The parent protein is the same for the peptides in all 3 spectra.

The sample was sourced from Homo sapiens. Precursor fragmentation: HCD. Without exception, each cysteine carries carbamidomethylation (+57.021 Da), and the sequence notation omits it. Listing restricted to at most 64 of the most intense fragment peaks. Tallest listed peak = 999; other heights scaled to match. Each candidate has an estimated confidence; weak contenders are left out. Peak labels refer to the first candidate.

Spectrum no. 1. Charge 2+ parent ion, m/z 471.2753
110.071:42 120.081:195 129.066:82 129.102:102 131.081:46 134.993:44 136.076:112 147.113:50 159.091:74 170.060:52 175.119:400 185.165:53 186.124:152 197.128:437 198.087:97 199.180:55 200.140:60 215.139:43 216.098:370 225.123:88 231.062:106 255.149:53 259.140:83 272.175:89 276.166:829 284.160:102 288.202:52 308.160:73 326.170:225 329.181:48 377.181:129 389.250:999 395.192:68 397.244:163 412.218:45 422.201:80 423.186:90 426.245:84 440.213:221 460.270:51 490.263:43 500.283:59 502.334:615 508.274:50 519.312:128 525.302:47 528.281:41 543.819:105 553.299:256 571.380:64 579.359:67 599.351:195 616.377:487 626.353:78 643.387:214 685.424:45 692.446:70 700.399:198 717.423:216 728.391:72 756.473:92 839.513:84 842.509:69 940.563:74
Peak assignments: y1 at 175.119 | a2 at 197.128 | internal-TN-H2O at 198.087 | internal-IT at 215.139 | internal-TN at 216.098 | b2 at 225.123 | y2-NH3 at 259.140 | y2 at 276.166 | b3-H2O at 308.160 | b3 at 326.170 | internal-ITN at 329.181 | y3 at 389.250 | a4 at 412.218 | b4-H2O at 422.201 | b4-NH3 at 423.186 | b4 at 440.213 | y4 at 502.334 | a5 at 525.302 | b5 at 553.299 | y5-NH3 at 599.351 | y5 at 616.377 | y6-NH3 at 700.399 | y6 at 717.423
Candidate: [-17.0265]-QITNLLTR
Estimated confidence: almost certain, 99%

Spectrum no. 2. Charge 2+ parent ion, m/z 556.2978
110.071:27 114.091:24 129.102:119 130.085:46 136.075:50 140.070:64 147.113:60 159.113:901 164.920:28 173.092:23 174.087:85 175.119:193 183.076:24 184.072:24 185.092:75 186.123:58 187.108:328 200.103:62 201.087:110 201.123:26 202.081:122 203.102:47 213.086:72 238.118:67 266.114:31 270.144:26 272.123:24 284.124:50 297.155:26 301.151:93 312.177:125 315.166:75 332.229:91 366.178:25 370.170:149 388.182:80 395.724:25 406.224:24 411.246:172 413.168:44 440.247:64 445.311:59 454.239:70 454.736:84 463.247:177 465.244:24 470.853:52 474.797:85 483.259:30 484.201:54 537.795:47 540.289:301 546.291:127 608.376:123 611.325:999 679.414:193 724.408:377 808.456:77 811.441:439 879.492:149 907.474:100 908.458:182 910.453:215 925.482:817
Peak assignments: immonium H at 110.071 | a2 at 159.113 | internal-AE-CO at 173.092 | internal-NS-CO at 174.087 | y1 at 175.119 | internal-AE-H2O at 183.076 | internal-NS-H2O at 184.072 | b2 at 187.108 | internal-AE at 201.087 | internal-SL at 201.123 | internal-NS at 202.081 | b3-NH3 at 284.124 | internal-NSL-H2O at 297.155 | b3 at 301.151 | y2 at 312.177 | internal-NSL at 315.166 | internal-EVH at 366.178 | b4-H2O at 370.170 | b4 at 388.182 | y7^2 at 406.224 | y3 at 411.246 | y8-H2O^2 at 454.239 | y8-NH3^2 at 454.736 | y8^2 at 463.247 | b5-H2O at 483.259 | y4 at 540.289 | y5 at 611.325 | y6 at 724.408 | y7 at 811.441 | y8-H2O at 907.474 | y8-NH3 at 908.458 | y8 at 925.482
Candidate: SVNSLAEVHR
Estimated confidence: almost certain, 99%

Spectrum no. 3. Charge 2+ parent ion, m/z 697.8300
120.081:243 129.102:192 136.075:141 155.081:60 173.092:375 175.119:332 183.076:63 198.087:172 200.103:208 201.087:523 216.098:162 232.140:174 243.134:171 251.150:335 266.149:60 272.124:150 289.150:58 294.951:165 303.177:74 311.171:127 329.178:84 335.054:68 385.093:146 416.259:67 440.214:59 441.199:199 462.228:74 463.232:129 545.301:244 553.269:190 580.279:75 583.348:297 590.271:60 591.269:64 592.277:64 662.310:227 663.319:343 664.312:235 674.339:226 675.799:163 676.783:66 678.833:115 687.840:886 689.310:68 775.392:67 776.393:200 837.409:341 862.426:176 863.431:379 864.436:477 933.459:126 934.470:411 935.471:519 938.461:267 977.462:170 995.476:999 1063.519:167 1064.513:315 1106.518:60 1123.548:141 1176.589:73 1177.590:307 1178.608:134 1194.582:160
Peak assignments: immonium Y at 136.075 | a2 at 173.092 | y1 at 175.119 | b2-H2O at 183.076 | b2 at 201.087 | b3 at 272.124 | y2 at 303.177 | y3 at 416.259 | y4 at 545.301 | y9-H2O^2 at 553.269 | y11^2 at 662.310 | y5 at 674.339 | precursor-NH3^2 at 689.310 | y6 at 837.409 | y7 at 938.461 | y8-H2O at 977.462 | y8 at 995.476 | y9-NH3 at 1106.518 | y9 at 1123.548 | y10 at 1194.582
Candidate: AEAQGTYEELQR
Estimated confidence: almost certain, 99%

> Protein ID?
DNA polymerase subunit gamma-1 (POLG, P54098).

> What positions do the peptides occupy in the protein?
SVNSLAEVHR (352-361), AEAQGTYEELQR (446-457), QITNLLTR (1154-1161).

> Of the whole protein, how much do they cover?
Of the 1239 residues in the protein, the peptides cover 30, or 2%.